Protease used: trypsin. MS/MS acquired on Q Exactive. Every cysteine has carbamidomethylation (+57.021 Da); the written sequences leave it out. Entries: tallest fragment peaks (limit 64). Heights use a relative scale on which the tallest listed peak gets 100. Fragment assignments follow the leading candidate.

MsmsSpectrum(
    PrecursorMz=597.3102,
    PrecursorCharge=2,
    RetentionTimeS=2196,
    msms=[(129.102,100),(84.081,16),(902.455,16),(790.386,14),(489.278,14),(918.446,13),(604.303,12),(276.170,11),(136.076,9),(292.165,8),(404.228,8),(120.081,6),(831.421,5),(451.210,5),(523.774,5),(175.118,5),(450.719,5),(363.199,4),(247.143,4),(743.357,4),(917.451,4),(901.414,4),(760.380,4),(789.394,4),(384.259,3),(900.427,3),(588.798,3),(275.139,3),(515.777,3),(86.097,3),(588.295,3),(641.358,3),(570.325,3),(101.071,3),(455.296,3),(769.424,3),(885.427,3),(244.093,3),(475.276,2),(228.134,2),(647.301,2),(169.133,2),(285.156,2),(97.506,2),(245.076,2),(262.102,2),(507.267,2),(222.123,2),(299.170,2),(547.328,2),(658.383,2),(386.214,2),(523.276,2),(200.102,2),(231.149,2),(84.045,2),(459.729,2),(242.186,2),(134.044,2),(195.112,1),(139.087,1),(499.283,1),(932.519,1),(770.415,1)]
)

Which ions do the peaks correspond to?
- 84.081: immonium K-NH3
- 902.455: y9
- 136.076: immonium Y
- 292.165: b2
- 831.421: y8
- 363.199: b3
- 743.357: y7-NH3
- 760.380: y7
- 384.259: internal KAAL
- 588.798: p-NH3(2+)
- 275.139: b2-NH3
- 515.777: y10(2+)
- 86.097: immonium L/I
- 101.071: immonium Q
- 885.427: y9-NH3
- 244.093: y2-H2O
- 647.301: y6
- 245.076: y2-NH3
- 262.102: y2
- 507.267: y10-NH3(2+)
- 547.328: b5
- 658.383: b6-NH3
- 84.045: immonium Q-NH3
- 134.044: y1
- 932.519: b9

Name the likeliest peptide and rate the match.
- YKAALKADAQD [0.99]

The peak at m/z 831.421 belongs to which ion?
For m/z 831.421, the assignment is y8: the last 8 residues (ALKADAQD), charge 1+.

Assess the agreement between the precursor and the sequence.
Theoretical m/z 597.3117; mass error -2.5 ppm.

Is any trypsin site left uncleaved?
Missed sites: 2, after K2 and K6.